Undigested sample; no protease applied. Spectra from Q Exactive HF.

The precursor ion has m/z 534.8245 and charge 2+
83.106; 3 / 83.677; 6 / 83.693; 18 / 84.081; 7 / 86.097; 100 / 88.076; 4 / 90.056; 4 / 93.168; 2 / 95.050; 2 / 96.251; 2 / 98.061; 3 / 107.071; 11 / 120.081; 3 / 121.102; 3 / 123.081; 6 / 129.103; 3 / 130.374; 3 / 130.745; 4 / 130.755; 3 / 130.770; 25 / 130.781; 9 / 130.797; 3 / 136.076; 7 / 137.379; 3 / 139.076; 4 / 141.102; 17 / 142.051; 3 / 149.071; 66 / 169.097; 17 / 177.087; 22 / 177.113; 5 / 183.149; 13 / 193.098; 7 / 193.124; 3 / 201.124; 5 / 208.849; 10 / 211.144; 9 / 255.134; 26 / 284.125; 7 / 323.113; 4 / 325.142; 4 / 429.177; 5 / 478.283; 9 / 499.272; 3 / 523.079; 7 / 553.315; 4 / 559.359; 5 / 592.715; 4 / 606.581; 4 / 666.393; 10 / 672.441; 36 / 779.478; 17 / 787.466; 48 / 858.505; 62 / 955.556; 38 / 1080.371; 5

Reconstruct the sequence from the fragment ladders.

The neutral mass is 1067.634 Da for the 2+ precursor at m/z 534.8245.

y ladder as read from the C-terminus, with water plus a proton (19.018) as the base:
y1 90.056: +71.038 = A
y2 177.087: +87.031 = S
y 559.359: +382.272 = a stretch of undetermined residues
y 672.441: +113.082 = L/I
y 787.466: +115.025 = D
y 858.505: +71.039 = A
y 955.556: +97.051 = P
MH+ exceeds the last y ion by 113.09, corresponding to L/I

From the N-terminus, the b series, with one proton (1.007) as its origin:
b2 211.144: +210.137 = a gap, perhaps L/I + P
b 666.393: +455.249 = a stretch of undetermined residues
b 779.478: +113.085 = L/I
Step from the final b ion to the whole peptide (MH+ - H2O): 271.15 = a stretch of undetermined residues

From b 666.393, y 559.359 and the neutral mass: 156.10 = R
From b 779.478, y 177.087 and the neutral mass: 113.08 = L/I

Calculated mass 1067.634 Da; matched peptide IPADLRIISA. Note that the steps do not separate L from I.

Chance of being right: 99%
Annotation: 86.097: Imm-L/I, 858.505: y8, 787.466: y7, 955.556: y9, 672.441: y6, 177.087: y2, 141.102: int(PA-CO), 169.097: int(PA), 779.478: b7, 183.149: a2, 666.393: b6, 478.283: y9(2+), 211.144: b2, 284.125: int(PAD), 201.124: int(IS), 559.359: y5, 90.056: y1